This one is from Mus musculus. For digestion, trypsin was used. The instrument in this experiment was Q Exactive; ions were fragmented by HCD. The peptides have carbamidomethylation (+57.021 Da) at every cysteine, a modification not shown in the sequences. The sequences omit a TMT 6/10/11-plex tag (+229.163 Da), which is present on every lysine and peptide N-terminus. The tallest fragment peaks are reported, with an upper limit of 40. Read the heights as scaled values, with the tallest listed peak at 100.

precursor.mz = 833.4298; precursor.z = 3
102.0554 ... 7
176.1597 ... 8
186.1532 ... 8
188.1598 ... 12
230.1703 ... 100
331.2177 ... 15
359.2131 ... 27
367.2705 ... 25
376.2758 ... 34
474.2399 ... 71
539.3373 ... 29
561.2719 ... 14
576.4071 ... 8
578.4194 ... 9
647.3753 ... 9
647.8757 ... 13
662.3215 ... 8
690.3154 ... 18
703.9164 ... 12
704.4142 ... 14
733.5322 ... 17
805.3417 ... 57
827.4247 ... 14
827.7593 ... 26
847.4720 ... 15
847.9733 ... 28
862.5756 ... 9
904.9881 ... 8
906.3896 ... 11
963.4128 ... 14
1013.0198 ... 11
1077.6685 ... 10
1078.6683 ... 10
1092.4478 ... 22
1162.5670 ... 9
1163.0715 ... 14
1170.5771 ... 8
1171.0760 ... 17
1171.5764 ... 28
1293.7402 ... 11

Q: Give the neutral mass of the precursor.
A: Taking the proton mass 1.00728 off the m/z and then multiplying by 3 gives 2497.268 Da.

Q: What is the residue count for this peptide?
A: Residues: 16.

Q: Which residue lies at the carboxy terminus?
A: K (lysine).

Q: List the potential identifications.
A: EDSEDTGELSESQEKK (very strong, 99%)

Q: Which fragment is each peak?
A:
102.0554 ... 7 imm E
176.1597 ... 8 unassigned
186.1532 ... 8 unassigned
188.1598 ... 12 unassigned
230.1703 ... 100 tag ion
331.2177 ... 15 a1
359.2131 ... 27 b1
367.2705 ... 25 y2(2+)
376.2758 ... 34 y1
474.2399 ... 71 b2
539.3373 ... 29 y5(2+)
561.2719 ... 14 b3
576.4071 ... 8 unassigned
578.4194 ... 9 unassigned
647.3753 ... 9 y7(2+)
647.8757 ... 13 y7(2+) 13C
662.3215 ... 8 a4
690.3154 ... 18 b4
703.9164 ... 12 y8(2+)
704.4142 ... 14 y8(2+) 13C
733.5322 ... 17 y2
805.3417 ... 57 b5
827.4247 ... 14 prec-H2O(3+)
827.7593 ... 26 prec-NH3(3+)
847.4720 ... 15 y11(2+)
847.9733 ... 28 y11(2+) 13C
862.5756 ... 9 y3
904.9881 ... 8 y12(2+)
906.3896 ... 11 b6
963.4128 ... 14 b7
1013.0198 ... 11 y14(2+)
1077.6685 ... 10 y5
1078.6683 ... 10 y5 13C
1092.4478 ... 22 b8
1162.5670 ... 9 unassigned
1163.0715 ... 14 unassigned
1170.5771 ... 8 unassigned
1171.0760 ... 17 unassigned
1171.5764 ... 28 unassigned
1293.7402 ... 11 y7

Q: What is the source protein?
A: SH3 domain-binding glutamic acid-rich protein (Sh3bgr, Q9WUZ7), residues 144 to 159.

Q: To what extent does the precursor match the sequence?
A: Theoretical m/z 833.4286; mass error +1.4 ppm.

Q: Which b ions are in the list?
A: b1, b2, b3, b4, b5, b6, b7 and b8.